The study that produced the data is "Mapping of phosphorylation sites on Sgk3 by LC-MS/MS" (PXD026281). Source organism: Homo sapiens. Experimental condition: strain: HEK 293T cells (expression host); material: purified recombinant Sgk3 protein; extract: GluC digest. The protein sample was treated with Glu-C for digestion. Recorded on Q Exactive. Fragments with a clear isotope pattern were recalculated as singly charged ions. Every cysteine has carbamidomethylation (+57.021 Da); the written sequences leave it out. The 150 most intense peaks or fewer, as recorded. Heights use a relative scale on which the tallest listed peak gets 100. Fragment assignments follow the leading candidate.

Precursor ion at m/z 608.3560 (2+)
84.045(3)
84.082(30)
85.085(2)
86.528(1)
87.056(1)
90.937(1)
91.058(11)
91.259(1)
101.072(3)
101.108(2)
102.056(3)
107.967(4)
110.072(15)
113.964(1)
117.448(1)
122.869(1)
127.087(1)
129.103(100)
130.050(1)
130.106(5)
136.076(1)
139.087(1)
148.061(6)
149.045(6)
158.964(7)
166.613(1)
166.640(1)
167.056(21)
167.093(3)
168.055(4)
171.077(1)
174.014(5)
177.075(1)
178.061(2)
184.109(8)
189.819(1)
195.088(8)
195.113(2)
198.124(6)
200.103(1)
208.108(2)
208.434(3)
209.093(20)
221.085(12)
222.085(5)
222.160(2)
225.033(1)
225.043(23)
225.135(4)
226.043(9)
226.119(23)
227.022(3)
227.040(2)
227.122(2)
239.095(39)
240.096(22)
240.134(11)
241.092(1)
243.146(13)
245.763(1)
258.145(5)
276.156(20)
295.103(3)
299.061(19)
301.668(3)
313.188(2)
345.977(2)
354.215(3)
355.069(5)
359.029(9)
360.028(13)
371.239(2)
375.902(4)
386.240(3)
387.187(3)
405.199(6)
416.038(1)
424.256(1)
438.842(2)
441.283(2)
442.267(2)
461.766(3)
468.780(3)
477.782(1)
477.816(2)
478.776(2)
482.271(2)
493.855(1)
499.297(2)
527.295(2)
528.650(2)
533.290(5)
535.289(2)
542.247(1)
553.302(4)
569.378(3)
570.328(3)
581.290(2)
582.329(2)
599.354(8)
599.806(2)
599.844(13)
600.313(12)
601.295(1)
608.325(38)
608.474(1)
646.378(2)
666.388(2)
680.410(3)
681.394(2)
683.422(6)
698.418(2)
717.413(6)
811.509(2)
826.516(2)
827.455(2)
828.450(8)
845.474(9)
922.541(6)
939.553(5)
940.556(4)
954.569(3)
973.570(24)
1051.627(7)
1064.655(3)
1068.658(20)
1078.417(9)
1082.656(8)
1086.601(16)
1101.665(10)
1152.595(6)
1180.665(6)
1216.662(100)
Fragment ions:
148.06 → y1 +E
276.16 → y2 +K
405.20 → y3 +E
533.29 → y4 +K
646.38 → y5 +L
717.41 → y6 +A
845.47 → y7 +Q
973.57 → y8 +K
1101.67 → y9 +K
243.15 → b2 +NK
371.24 → b3 +K
499.30 → b4 +Q
683.42 → b6 +AL
811.51 → b7 +K
1068.66 → b9 +EK
130.05 → y1-H2O
258.15 → y2-H2O
387.19 → y3-H2O
828.45 → y7-NH3
478.78 → y8-NH3++
225.14 → b2-H2O
226.12 → b2-NH3
354.22 → b3-NH3
482.27 → b4-NH3
666.39 → b6-NH3
922.54 → b8-H2O
1051.63 → b9-NH3
87.06 → a1
599.35 → precursor-H2O++
599.84 → precursor-NH3++
313.19 → internal QAL
386.24 → internal KEK
441.28 → internal KQAL
442.27 → internal ALKE
84.05 → immonium E-H2O
84.08 → immonium K-NH3
101.07 → immonium Q
101.11 → immonium K
102.06 → immonium E
85.09 → immonium K-NH3 iso1
227.12 → b2-NH3 iso1
What it could be:
  NKKQALKEKE: very high, 99%
Molecular formula: C52H94N16O17
Theoretical neutral mass: 1214.6983 Da
Precursor error: -0.7 ppm
Cleavages seen: 9 of 9
Protein: Stress-induced-phosphoprotein 1 (STIP1, P31948)
Measured neutral mass: 1214.697 Da
Order not fixed by the main ion series: none